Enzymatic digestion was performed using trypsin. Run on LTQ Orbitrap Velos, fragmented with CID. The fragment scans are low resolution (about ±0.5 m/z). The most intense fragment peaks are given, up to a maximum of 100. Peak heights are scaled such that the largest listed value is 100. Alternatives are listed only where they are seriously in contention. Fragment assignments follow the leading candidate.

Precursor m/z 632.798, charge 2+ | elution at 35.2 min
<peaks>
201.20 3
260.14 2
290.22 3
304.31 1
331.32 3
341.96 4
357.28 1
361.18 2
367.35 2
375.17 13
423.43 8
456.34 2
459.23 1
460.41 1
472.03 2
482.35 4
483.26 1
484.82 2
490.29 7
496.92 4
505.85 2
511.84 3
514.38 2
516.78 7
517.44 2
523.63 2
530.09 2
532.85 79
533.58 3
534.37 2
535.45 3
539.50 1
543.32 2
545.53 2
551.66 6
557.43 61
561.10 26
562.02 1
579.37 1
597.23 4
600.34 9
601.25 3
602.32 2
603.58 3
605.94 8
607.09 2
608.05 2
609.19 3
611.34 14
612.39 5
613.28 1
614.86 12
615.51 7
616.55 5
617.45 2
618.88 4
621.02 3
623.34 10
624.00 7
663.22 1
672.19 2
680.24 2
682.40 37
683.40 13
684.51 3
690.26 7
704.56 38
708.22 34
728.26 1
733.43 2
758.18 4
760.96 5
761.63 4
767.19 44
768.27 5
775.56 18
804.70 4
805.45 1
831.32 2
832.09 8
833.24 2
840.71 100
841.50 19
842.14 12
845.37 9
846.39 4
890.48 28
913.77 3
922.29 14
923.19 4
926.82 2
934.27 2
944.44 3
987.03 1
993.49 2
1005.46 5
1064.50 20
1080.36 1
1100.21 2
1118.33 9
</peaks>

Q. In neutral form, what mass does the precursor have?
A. A neutral mass of 1263.581 Da follows from (m/z − 1.00728) × 2.

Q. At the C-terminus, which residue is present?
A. K, lysine.

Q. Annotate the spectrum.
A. 331.32 (y3 +ALK) | 557.43 (y5 +PE) | 704.56 (y6 +F) | 775.56 (y7 +A) | 890.48 (y8 +D) | 1064.50 (y9 +C[Propionamide]) | 532.85 (y9++) | 201.20 (b2 +AE) | 375.17 (b3 +C[Propionamide]) | 490.29 (b4 +D) | 561.10 (b5 +A) | 708.22 (b6 +F) | 1005.46 (b9 +PEA) | 1118.33 (b10 +L) | 472.03 (b4-H2O) | 543.32 (b5-H2O) | 690.26 (b6-H2O) | 562.02 (b5 M+1)

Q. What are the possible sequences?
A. AEC[Propionamide]DAFPEALK
Estimated probability: 0.90

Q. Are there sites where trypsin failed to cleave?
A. Count: 0.

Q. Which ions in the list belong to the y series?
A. y3, y5, y6, y7, y8 and y9.

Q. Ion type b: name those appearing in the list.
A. b2, b3, b4, b5, b6, b9 and b10.